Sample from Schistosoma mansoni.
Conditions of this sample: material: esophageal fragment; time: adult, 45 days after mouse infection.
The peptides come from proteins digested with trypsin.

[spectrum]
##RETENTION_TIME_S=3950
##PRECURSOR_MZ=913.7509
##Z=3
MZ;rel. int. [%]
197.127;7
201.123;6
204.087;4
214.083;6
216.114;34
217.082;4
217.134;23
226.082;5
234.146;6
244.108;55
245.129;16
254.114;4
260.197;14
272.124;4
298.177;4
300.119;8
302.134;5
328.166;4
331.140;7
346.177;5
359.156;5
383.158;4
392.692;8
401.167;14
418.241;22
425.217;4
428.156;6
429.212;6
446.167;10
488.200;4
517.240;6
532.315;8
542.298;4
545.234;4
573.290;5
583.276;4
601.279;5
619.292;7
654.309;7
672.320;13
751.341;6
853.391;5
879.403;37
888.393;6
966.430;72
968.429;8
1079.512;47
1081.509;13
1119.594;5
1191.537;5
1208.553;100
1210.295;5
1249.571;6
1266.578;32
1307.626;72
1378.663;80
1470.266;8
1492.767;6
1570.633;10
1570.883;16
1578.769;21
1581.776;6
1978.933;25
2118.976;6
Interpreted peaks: int VT 201.12, a2 216.11, int TD 217.08, b2 244.11, int PSS-H2O 254.11, int PSS 272.12, int DPS 300.12, int SDV 302.13, b3 331.14, int DKD 359.16, int TDPS 401.17, y3 418.24, b4-H2O 428.16, b4 446.17, int PSSES 488.20, a5 517.24, b5 545.23, int PSSESL 601.28, y12^2+ 654.31, y6 751.34, y8 879.40, y9 966.43, y10 1079.51, y11-NH3 1191.54, y11 1208.55, y12 1307.63, y13 1378.66, y15 1578.77, y19 1978.93
ID: GWSDVTDPSSESLAVEISGAMSDKDR
Confidence in the match: 99%
Molecular formula: C113H179N31O46S
Error: -1.2 ppm
Intensity explained: 70%
Backbone bonds with an ion: 14 of 25
Protein's organism: Schistosoma mansoni
Stretches of unproven order: G1-W2, T6-D7, P8-E11, S12-L13, G19-A20, M21-D23, K24-R26